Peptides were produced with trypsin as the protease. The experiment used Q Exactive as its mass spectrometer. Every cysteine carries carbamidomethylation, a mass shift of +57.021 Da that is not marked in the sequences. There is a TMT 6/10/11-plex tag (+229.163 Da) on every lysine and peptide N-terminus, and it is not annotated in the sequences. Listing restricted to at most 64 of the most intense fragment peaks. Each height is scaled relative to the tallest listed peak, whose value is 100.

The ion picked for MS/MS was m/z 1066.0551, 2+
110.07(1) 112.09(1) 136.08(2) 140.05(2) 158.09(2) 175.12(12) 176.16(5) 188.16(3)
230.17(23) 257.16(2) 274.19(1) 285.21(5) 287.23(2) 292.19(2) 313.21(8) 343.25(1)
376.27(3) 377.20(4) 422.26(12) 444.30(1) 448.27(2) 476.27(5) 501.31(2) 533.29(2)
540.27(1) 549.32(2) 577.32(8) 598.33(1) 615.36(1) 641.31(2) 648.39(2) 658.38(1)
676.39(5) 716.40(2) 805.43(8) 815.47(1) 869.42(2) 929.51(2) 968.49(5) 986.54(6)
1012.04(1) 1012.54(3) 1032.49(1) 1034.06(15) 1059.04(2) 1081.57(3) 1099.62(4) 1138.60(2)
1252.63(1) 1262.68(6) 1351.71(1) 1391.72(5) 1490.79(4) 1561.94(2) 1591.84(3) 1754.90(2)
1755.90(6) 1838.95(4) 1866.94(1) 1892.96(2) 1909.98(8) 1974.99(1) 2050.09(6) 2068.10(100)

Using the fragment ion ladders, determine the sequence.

The precursor, m/z 1066.0551 with charge state 2+, has neutral mass 2130.096 Da.

y series, read from the C-terminus, beginning at water plus a proton (19.018):
y1 175.12: +156.10 = R
y2 274.19: +99.07 = V
y ion 501.31: +227.12 = a gap consistent with A + R, or L/I + N, or Q + V
y ion 615.36: +114.05 = N
y ion 716.40: +101.04 = T
y ion 815.47: +99.07 = V
y ion 929.51: +114.04 = N
y ion 986.54: +57.03 = G
y ion 1099.62: +113.08 = L/I
y ion 1262.68: +163.06 = Y
y ion 1391.72: +129.04 = E
y ion 1490.79: +99.07 = V
y ion 1591.84: +101.05 = T
y ion 1754.90: +163.06 = Y
Between the last y ion and the whole peptide (MH+): 376.20 = M(+15.99) with the terminal +229.16

In the b series, reading runs from the N-terminus and begins at a proton (1.007):
b1 377.20: +376.19 = M(+15.99) with the terminal +229.16
b2 540.27: +163.07 = Y
b3 641.31: +101.04 = T
b5 869.42: +228.11 = a gap consistent with D + L/I, or E + V, or M + P
b6 1032.49: +163.07 = Y

Reading, N- to C-terminus: M[+15.9949]YTVEYLGNVTN[227.12 Da]VR (unresolved stretches are given as masses). Read L as L or I.

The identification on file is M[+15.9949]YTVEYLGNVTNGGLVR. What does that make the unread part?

227.12 Da is GGL, whose residues add up to 227.127.
Total: 2130.098 Da calculated, 2130.096 Da from the precursor.

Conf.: firm
Fragment ions: 230.17 is whole tag | 1034.06 is prec-64^2 | 175.12 is y(1) | 805.43 is b(5)-64 | 577.32 is b(3)-64 | 986.54 is y(10) | 1262.68 is y(12) | 676.39 is b(4)-64 | 968.49 is b(6)-64 | 476.27 is b(2)-64 | 1391.72 is y(13) | 1099.62 is y(11) | 377.20 is b(1) | 1490.79 is y(14) | 1081.57 is b(7)-64 | 1591.84 is y(15) | 869.42 is b(5) | 641.31 is b(3) | 1754.90 is y(16) | 716.40 is y(7) | 136.08 is imm. Y | 501.31 is y(5) | 257.16 is y(2)-17 | 929.51 is y(9) | 158.09 is y(1)-17 | 1138.60 is b(8)-64 | 1032.49 is b(6) | 540.27 is b(2) | 1351.71 is b(10)-64 | 815.47 is y(8) | 112.09 is imm. R-17 | 615.36 is y(6) | 1252.63 is b(9)-64 | 274.19 is y(2) | 598.33 is y(6)-17